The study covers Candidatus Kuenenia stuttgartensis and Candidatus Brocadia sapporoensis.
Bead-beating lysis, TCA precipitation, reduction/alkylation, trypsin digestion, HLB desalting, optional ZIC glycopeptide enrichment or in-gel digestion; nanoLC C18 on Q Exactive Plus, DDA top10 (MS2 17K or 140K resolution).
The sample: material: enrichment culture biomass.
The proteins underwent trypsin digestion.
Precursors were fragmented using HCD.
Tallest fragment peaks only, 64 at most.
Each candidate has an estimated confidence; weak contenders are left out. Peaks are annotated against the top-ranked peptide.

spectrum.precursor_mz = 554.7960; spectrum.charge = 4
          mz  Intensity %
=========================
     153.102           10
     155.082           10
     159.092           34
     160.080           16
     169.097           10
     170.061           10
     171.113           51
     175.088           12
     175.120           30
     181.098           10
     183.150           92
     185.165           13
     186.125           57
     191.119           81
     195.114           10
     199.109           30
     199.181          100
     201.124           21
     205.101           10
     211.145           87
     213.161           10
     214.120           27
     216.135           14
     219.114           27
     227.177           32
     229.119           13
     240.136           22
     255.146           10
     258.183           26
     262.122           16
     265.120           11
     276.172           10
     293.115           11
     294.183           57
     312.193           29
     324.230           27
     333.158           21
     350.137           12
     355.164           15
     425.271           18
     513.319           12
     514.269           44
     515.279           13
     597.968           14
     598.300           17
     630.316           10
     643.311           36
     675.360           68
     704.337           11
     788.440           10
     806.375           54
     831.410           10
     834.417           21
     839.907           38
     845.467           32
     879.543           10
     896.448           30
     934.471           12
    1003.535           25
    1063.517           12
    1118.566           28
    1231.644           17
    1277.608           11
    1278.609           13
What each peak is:
294.183 y2 +FK
514.269 y4 +GY
643.311 y5 +E
806.375 y6 +Y
934.471 y7 +K
1063.517 y8 +E
1277.608 y10 +DV
839.907 y14(2+)
896.448 y15(2+) +I
597.968 y15(3+)
199.109 b2 +TP
312.193 b3 +L
276.172 y2-H2O
181.098 b2-H2O
171.113 a2
324.230 internal PLI
350.137 internal YEG
598.300 y15(3+) isotope
1278.609 y10 isotope
ID: TPLIIGSKEDVEKYEGYFK, secure
Bonds covered: 11 of 18
From protein: Fructose-1,6-bisphosphatase class 1 (fbp, Q1PYS0)
Species: Kuenenia stuttgartiensis
Order not fixed by the main ion series: T1-P2, G6-E9, D10-V11, G16-Y17, F18-K19
Likely interfering peptide: AFNVLDGTGISYLHR (3+), giving y1 175.120, b2 219.114, b3 333.158, y5 675.360, y6 788.440, y7 845.467, y9 1003.535, y10 1118.566, y11 1231.644